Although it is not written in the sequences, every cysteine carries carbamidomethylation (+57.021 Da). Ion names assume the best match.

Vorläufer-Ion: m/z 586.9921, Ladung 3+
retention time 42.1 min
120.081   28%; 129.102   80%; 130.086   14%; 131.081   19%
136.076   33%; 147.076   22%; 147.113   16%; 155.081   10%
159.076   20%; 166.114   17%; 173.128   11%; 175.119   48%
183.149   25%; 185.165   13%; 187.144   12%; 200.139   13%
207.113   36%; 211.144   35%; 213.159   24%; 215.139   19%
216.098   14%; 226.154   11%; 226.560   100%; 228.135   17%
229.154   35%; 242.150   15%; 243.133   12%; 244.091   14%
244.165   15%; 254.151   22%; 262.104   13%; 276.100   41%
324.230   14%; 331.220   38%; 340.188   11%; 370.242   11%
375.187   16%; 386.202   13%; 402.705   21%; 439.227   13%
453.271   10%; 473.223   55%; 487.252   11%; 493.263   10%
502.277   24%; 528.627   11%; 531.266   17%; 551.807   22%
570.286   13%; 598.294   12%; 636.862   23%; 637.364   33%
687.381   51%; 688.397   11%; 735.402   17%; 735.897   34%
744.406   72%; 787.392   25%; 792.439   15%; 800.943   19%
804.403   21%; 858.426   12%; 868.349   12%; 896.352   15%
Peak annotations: [(175.119, "y1"), (331.220, "y2"), (166.114, "y2^2+"), (804.403, "y7"), (402.705, "y7^2+"), (502.277, "y9^2+"), (551.807, "y10^2+"), (636.862, "y12^2+"), (687.381, "y13^2+"), (744.406, "y14^2+"), (800.943, "y15^2+"), (159.076, "b2"), (386.202, "b4"), (487.252, "b5"), (243.133, "y4-H2O^2+"), (787.392, "y7-NH3"), (858.426, "y8-NH3"), (493.263, "y9-H2O^2+"), (735.402, "y14-H2O^2+"), (735.897, "y14-NH3^2+"), (792.439, "y15-NH3^2+"), (254.151, "b3-H2O"), (131.081, "a2"), (244.165, "a3"), (155.081, "int PG"), (187.144, "int TL-CO"), (200.139, "int KA"), (215.139, "int TL"), (216.098, "int NT"), (228.135, "int LN"), (370.242, "int AVKA"), (120.081, "imm(F)"), (637.364, "y12^2+ 13C")]
Match: GTLNTVAVKAPGFGDRR (0.99)
PTMs: none
Molecular formula: C76H127N25O23
Monoisotopic mass: 1757.9537 Da
Precursor mass error: +0.5 ppm
Matched intensity: 50%
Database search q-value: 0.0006
Source protein: Chaperonin GroEL (groL, A0ABX5QTC8)
Observed mass: 1757.954 Da
Stretches of unproven order: G1-T2, V6-A7, K9-A10, P11-D15

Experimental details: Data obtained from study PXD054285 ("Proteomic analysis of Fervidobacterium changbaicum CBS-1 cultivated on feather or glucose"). Species: Fervidobacterium changbaicum. Conditions of this sample: strain: CBS-1; genome: CP026721. Enzyme used for proteolysis: trypsin. The peptides were measured on Orbitrap Exploris 480.